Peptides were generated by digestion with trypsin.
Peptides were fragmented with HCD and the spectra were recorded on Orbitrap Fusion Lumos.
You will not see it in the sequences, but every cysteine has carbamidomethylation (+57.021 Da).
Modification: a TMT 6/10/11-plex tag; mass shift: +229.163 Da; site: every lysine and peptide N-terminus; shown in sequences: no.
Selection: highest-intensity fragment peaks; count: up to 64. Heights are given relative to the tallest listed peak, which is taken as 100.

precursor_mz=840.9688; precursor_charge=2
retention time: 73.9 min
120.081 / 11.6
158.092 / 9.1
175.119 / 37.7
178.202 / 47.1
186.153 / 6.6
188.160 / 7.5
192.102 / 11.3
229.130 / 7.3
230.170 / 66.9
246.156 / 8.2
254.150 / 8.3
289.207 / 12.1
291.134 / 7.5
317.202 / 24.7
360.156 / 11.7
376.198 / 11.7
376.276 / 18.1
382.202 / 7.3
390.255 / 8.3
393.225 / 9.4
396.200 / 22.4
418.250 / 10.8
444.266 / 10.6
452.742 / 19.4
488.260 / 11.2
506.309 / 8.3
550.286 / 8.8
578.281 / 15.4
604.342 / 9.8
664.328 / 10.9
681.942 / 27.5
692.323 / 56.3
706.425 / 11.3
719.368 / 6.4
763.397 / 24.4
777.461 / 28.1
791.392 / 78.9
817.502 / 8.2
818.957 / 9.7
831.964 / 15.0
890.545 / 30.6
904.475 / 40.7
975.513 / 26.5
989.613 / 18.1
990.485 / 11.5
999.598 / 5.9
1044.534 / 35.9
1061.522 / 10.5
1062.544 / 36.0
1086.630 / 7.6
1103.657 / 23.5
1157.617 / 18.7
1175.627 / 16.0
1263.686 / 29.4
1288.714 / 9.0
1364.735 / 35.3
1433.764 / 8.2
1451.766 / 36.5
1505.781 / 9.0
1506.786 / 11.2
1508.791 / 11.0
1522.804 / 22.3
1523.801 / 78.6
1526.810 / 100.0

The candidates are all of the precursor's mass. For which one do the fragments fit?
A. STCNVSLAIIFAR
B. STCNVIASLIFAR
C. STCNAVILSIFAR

Candidate B: STCNVIASLIFAR.

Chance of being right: 99%
Fragment ions: 175.119 y1+, 246.156 y2+, 393.225 y3+, 506.309 y4+, 706.425 y6+, 777.461 y7+, 890.545 y8+, 989.613 y9+, 1103.657 y10+, 1263.686 y11+, 1364.735 y12+, 317.202 b1+, 418.250 b2+, 578.281 b3+, 692.323 b4+, 791.392 b5+, 904.475 b6+, 975.513 b7+, 1062.544 b8+, 1175.627 b9+, 1288.714 b10+, 158.092 y1-NH3+, 229.130 y2-NH3+, 376.198 y3-NH3+, 1086.630 y10-NH3+, 1044.534 b8-H2O+, 1157.617 b9-H2O+, 289.207 a1+, 390.255 a2+, 550.286 a3+, 664.328 a4+, 763.397 a5+, 831.964 precursor-H2O++, 120.081 imm. F, 230.170 cleaved tag